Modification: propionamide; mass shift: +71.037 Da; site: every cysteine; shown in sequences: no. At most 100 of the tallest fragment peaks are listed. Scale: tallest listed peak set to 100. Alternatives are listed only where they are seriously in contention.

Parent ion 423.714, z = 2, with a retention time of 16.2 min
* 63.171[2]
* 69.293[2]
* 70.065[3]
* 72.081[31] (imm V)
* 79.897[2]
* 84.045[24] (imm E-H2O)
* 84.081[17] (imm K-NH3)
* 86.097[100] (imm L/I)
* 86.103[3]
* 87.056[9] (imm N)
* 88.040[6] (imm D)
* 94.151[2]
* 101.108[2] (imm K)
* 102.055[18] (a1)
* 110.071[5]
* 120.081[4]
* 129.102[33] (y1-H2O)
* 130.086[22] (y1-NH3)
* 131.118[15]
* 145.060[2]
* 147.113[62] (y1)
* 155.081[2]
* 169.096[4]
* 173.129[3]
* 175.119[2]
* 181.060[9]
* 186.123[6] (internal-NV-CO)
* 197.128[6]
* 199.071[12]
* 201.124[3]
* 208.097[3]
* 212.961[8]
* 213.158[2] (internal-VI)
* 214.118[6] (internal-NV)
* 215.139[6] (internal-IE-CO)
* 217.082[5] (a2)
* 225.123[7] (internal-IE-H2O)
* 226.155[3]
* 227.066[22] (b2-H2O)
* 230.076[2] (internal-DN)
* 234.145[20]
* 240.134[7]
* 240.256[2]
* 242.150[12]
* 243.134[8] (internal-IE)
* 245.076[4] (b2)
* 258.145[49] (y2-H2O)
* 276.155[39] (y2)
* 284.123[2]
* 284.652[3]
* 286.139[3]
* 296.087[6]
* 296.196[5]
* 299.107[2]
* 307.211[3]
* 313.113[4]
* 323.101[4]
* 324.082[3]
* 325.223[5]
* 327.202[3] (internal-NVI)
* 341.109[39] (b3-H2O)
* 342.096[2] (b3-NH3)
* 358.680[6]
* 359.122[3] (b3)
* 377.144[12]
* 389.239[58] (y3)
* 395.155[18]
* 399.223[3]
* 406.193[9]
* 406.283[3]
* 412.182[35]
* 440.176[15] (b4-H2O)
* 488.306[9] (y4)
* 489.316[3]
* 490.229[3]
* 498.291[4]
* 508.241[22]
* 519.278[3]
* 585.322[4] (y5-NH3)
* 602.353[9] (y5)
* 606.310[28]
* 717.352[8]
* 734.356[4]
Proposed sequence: EDNVIEK (99%)
Modified residues: none | Chemical formula: C35H59N9O15 | Share of listed intensity explained: 65% | Backbone bonds with an ion: 5 of 6 | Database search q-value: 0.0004 | Protein match: Integrin alpha-6 (ITGA6, E1BFQ6) | Protein positions: 30-36 | Protein's organism: Bos taurus | Precursor neutral mass: 845.413 Da

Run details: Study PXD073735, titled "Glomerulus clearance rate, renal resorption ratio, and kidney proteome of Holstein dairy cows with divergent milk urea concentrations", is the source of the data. The biological source of the sample is Bos taurus. Conditions of this sample: strain: German Holstein; material: kidney cortex and medulla; medium: total mixed ration, 15% crude protein. Proteolytic enzyme: trypsin. Measured on Q Exactive HF.